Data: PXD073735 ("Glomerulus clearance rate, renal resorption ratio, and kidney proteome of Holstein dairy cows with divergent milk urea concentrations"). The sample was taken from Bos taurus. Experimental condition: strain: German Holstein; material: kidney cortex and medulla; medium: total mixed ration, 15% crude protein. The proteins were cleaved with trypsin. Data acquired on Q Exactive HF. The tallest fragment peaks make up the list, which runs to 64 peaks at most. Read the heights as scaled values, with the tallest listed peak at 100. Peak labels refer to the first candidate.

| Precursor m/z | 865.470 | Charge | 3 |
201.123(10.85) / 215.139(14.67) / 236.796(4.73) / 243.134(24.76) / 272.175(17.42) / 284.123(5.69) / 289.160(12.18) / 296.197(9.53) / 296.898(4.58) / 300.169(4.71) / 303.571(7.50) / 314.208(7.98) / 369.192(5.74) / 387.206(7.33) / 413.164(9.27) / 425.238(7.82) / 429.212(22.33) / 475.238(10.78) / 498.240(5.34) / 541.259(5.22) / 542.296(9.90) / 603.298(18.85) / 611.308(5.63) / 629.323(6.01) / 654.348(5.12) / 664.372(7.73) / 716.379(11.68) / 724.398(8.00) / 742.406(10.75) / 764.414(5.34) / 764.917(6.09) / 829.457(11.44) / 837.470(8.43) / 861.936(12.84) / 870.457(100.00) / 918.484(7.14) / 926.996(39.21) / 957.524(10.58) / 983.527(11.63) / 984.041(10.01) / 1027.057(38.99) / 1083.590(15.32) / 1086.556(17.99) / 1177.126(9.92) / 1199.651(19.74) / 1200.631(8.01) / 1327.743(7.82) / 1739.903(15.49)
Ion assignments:
- y2 +NR, 289.160
- y3 +W, 475.238
- y4 +Q, 603.298
- y5 +L, 716.379
- y6 +I, 829.457
- y7 +Q, 957.524
- y8 +E, 1086.556
- y9 +L, 1199.651
- y10 +K, 1327.743
- y10++, 664.372
- y12++ +AE, 764.414
- y14 +PD, 1739.903
- y14++, 870.457
- y15++ +L, 926.996
- y16++ +L, 983.527
- y17++ +S, 1027.057
- y18++ +L, 1083.590
- b2 +LE, 243.134
- b3 +W, 429.212
- b4 +L, 542.296
- b5 +S, 629.323
- b6 +L, 742.406
- y14-NH3++, 861.936
- y15-NH3++, 918.484
- b5-H2O, 611.308
- b6-H2O, 724.398
- a2, 215.139
- int. LS, 201.123
- int. WL-CO, 272.175
- int. PDA, 284.123
- int. LSL-H2O, 296.197
- int. WL, 300.169
- int. LSL, 314.208
- int. PDAE, 413.164
- int. PDAEK, 541.259
- y12++ isotope, 764.917
Rank 1: LEWLSLLPDAEKLEQILQWNR (0.99)
Mods: none
Share of listed intensity explained: 87%
Cleavages seen: 16 of 20
Taxon: Bos taurus